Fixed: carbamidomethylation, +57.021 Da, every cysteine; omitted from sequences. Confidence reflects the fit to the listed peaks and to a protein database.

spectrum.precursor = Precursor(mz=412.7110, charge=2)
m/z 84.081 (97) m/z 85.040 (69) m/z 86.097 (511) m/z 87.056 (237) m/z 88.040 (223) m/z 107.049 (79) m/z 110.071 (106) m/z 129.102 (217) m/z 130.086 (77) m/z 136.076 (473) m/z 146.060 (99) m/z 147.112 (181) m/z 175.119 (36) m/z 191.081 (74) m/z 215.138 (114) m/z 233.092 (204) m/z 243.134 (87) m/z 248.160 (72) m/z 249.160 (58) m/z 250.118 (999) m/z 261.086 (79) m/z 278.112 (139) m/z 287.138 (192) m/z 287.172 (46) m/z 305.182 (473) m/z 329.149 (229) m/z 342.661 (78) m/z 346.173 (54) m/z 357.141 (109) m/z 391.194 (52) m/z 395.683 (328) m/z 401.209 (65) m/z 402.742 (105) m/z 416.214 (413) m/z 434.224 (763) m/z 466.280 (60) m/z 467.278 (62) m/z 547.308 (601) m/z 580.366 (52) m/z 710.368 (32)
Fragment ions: {"147.112": "y(1)", "248.160": "y(2)", "305.182": "y(3)", "434.224": "y(4)", "547.308": "y(5)", "710.368": "y(6)", "278.112": "b(2)", "391.194": "b(3)", "129.102": "y(1)-H2O", "130.086": "y(1)-NH3", "287.172": "y(3)-H2O", "416.214": "y(4)-H2O", "261.086": "b(2)-NH3", "87.056": "a(1)", "250.118": "a(2)", "215.138": "IE-CO internal", "243.134": "IE internal", "84.081": "K-NH3 immonium", "86.097": "L/I immonium", "136.076": "Y immonium"}
Proposed sequence: NYIEGTK
Confidence: 0.99
Molecular formula: C36H57N9O13 | Precursor mass error: -0.2 ppm | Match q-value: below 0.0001 | Protein match: Peptidase M20 dimerisation domain-containing protein (A0A7M7HCK2) | Species: Nasonia vitripennis | Observed mass: 823.407 Da | Order not shown by the fragments: none

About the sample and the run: Species of origin: Nasonia vitripennis. Proteins were subjected to digestion with trypsin. These spectra were measured on Q Exactive HF.